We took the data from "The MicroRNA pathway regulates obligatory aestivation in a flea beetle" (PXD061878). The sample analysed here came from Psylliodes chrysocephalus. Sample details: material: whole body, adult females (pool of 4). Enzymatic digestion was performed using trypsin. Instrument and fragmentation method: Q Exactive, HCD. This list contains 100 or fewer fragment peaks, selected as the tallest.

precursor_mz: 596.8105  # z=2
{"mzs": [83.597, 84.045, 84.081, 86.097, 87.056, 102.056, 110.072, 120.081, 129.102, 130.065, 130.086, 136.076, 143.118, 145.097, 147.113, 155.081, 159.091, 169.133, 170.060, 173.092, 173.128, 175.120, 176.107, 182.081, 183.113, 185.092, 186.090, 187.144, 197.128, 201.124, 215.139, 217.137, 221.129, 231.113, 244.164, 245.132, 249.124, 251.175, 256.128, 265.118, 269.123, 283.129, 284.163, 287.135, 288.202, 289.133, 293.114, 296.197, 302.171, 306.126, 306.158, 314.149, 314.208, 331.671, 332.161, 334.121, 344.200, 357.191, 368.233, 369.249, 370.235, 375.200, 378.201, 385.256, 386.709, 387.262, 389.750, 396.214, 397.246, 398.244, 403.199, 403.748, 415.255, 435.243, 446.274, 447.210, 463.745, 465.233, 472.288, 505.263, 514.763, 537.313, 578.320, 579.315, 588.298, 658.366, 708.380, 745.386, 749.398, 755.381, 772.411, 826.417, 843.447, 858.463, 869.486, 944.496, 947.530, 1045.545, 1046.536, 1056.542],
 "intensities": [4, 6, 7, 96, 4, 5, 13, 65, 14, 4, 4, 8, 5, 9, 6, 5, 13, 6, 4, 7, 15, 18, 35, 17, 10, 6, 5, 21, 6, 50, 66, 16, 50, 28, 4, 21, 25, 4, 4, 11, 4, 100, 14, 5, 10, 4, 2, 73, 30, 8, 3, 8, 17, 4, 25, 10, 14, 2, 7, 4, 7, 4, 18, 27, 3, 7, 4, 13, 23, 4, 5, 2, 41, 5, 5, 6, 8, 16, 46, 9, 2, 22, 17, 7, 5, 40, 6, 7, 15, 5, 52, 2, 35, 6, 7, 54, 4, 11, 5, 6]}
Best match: FTTANWSPIR
Assignment confidence: 99%
Lower-ranked matches: none
Modifications: none
Precursor mass error: +2.3 ppm
Protein: Uncharacterized protein (PSYICH_LOCUS5004, A0A9P0CNE0)
Location: 426-435
Organism: Psylliodes chrysocephalus
Neutral mass: 1191.606 Da
Residues the ladder does not order: none
Fragment matches: Imm-L/I at 86.097 | Imm-N at 87.056 | Imm-F at 120.081 | internal TA-28 at 145.097 | internal TA-18 at 155.081 | Imm-W at 159.091 | internal TA at 173.092 | y1 at 175.120 | internal SP at 185.092 | a2 at 221.129 | b2-18 at 231.113 | b2 at 249.124 | internal TAN-18 at 269.123 | internal TAN at 287.135 | y2 at 288.202 | b3-18 at 332.161 | y3-17 at 368.233 | y3 at 385.256 | y6(2+) at 386.709 | b4-18 at 403.199 | y8-18(2+) at 463.745 | y4 at 472.288 | y9-17(2+) at 514.763 | precursor-17(2+) at 588.298 | y5 at 658.366 | y6-17 at 755.381 | y6 at 772.411 | y7-17 at 826.417 | y7 at 843.447 | y8 at 944.496 | y9 at 1045.545